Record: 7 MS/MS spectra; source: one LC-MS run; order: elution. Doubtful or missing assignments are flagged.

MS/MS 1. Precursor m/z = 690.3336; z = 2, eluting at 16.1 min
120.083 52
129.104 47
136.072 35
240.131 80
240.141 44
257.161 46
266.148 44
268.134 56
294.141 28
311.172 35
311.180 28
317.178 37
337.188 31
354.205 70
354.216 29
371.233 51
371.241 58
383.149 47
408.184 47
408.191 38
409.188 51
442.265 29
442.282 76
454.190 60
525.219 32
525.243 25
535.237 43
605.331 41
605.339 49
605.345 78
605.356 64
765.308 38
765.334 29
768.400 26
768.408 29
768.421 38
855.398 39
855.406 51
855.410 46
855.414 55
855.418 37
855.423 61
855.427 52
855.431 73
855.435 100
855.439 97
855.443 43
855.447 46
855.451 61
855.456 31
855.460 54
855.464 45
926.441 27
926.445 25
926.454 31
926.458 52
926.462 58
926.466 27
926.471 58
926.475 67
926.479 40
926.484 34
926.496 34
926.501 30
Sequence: unidentified
Measured neutral mass: 1378.653 Da

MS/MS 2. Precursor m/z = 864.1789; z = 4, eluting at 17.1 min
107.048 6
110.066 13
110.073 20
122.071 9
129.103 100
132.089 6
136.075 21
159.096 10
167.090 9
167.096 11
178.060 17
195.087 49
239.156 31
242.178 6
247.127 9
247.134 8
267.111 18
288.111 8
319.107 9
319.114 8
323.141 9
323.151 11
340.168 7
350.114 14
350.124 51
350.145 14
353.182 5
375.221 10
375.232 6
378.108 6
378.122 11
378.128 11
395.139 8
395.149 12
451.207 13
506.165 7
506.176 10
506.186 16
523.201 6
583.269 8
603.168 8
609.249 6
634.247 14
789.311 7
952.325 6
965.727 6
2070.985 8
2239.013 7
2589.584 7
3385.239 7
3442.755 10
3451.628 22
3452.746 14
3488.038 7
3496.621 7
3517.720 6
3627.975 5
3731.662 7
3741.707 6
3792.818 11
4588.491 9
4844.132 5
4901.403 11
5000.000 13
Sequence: unassigned
Measured neutral mass: 3452.686 Da

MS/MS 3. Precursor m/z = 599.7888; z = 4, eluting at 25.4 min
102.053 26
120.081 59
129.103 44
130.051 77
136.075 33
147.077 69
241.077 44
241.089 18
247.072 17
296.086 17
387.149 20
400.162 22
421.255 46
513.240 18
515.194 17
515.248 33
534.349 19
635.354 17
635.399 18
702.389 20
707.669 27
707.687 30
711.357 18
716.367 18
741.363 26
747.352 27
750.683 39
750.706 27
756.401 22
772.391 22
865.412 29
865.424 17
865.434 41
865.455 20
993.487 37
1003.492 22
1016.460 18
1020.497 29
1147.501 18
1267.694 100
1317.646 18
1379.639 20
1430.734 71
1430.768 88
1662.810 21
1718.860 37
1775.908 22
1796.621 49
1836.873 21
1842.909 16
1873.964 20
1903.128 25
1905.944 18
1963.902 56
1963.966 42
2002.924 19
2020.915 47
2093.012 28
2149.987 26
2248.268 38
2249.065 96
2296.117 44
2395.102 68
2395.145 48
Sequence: GPSSDKALTFMKDHFLMDEQV
Confidence: 30%
Next best: none of these, 70%
Measured neutral mass: 2395.126 Da
Fragment annotation: imm(E) 102.053 | imm(F) 120.081 | b8 756.401 | b15 1662.810 | b16 1775.908

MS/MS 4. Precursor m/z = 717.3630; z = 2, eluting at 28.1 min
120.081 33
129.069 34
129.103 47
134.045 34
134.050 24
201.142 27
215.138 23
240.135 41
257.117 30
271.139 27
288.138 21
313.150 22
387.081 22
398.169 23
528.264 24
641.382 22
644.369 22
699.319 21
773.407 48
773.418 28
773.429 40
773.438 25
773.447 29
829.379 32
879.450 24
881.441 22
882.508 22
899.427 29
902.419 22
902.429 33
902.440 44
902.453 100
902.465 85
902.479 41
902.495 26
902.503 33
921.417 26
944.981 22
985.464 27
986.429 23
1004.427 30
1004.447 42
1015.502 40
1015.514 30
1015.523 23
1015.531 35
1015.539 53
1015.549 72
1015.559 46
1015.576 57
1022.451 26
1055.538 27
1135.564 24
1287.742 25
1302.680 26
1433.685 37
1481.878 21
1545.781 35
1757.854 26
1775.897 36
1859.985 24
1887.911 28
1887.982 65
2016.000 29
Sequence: MSSILEERILGAD
Confidence: 90%
Next best: none close
Cleavages seen: 6 of 12; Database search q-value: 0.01; Protein match: ATP synthase F(1) complex subunit alpha, mitochondrial (ATP5F1A, P25705); Measured neutral mass: 1432.711 Da
Fragment annotation: y1 134.045 | y6 644.369 | y7 773.418 | y8 902.453 | y9 1015.539 | y12 1302.680

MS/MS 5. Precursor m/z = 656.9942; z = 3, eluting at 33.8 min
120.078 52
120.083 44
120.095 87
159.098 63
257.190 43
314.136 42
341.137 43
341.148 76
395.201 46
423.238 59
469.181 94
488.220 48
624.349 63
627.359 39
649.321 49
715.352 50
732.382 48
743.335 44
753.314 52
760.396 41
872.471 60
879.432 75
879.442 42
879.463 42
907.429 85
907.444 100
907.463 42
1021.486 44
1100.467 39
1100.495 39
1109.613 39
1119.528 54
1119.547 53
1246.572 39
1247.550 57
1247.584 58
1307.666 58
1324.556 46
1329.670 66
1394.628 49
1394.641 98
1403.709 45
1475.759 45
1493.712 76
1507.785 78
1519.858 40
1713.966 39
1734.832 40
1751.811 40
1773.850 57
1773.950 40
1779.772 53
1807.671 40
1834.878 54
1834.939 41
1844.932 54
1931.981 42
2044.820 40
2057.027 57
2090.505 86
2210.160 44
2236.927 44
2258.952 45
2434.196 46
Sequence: FDLNRNFPDQFVQITD
Confidence: 85%
Next best: none of these, 15%
Cleavages seen: 7 of 15; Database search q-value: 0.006; Protein match: Carboxypeptidase D (CPD, O75976); Measured neutral mass: 1967.961 Da
Fragment annotation: imm(F) 120.083 | a6 732.382 | b6-NH3 743.335 | b6 760.396 | a7 879.442 | b7 907.444 | b9 1119.528 | b10 1247.584 | b11 1394.641 | b12-H2O 1475.759 | b12 1493.712 | b14 1734.832

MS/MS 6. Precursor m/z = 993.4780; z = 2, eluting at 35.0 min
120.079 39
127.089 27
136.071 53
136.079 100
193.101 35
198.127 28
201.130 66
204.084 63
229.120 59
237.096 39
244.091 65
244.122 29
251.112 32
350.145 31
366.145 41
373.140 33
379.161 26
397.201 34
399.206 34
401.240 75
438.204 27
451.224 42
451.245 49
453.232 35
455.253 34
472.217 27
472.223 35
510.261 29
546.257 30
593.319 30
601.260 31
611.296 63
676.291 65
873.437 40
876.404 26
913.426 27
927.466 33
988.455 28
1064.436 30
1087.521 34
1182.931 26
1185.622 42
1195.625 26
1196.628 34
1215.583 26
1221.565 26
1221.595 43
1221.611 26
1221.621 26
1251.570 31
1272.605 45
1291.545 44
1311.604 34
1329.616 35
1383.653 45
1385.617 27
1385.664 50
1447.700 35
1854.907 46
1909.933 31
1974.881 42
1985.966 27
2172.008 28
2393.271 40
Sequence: DLNEELGQVDYVFTDKT
Confidence: 98%
Next best: none close
Cleavages seen: 9 of 16; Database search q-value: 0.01; Protein match: Phospholipid-transporting ATPase IG (ATP11C, Q8NB49); Measured neutral mass: 1984.941 Da
Fragment annotation: imm(F) 120.079 | a2 201.130 | b2 229.120 | int(NEE) 373.140 | b4 472.217 | b5 601.260 | y5 611.296 | y7 873.437 | y16-NH3++ 927.466 | y8 988.455 | y9 1087.521 | y10 1215.583 | y11 1272.605 | y12 1385.664

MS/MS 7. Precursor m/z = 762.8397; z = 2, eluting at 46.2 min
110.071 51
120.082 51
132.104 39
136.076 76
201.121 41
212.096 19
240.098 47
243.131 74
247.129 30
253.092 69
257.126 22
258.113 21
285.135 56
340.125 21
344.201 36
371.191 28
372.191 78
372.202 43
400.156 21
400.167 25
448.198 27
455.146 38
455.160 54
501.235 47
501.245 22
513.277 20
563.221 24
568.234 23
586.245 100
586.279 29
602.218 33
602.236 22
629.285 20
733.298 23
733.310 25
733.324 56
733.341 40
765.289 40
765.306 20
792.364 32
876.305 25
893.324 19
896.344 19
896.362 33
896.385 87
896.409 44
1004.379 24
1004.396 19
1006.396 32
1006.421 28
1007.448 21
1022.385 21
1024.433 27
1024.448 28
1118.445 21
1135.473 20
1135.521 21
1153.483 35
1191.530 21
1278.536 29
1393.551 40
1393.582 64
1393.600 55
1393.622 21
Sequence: [-17.0265]-QFLEQYFHDSDL
Confidence: 99%
Next best: none close
Cleavages seen: 8 of 11; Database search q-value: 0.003; Protein match: Tripeptidyl-peptidase 1 (TPP1, O14773); Measured neutral mass: 1523.665 Da
Fragment annotation: imm(H) 110.071 | imm(F) 120.082 | y1 132.104 | imm(Y) 136.076 | int(EQ-H2O) 240.098 | int(LE) 243.131 | y2 247.129 | int(HD) 253.092 | int(EQ) 258.113 | int(FH) 285.135 | int(HDS) 340.125 | a3 344.201 | int(LEQ) 371.191 | b3 372.191 | int(FHD) 400.167 | int(YFH) 448.198 | int(HDSD) 455.146 | b4 501.235 | int(YFHD) 563.221 | y5-H2O 568.234 | y5 586.245 | b5 629.285 | y6 733.310 | b6 792.364 | y7 896.385 | y8-H2O 1006.421 | y8-NH3 1007.448 | y8 1024.433 | y9-H2O 1135.473 | y9 1153.483 | b9 1191.530 | b10 1278.536 | b11 1393.582

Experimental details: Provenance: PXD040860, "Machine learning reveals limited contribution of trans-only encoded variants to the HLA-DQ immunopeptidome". The sample was obtained from Homo sapiens. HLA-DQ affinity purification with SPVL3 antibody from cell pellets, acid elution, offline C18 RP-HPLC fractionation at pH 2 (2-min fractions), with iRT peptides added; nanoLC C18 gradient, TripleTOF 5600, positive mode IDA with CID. Sample conditions: run type: fraction series; strain: IHW09004; material: HLA-homozygous B lymphoblastoid cells; medium: RPMI with 15% fetal bovine serum and sodium pyruvate; extract: HLA-DQ-bound peptides (SPVL3 antibody affinity eluate); fraction: RP-HPLC fraction 24. Take into account that no protease digestion was applied to these peptides. Instrument used: TripleTOF 5600.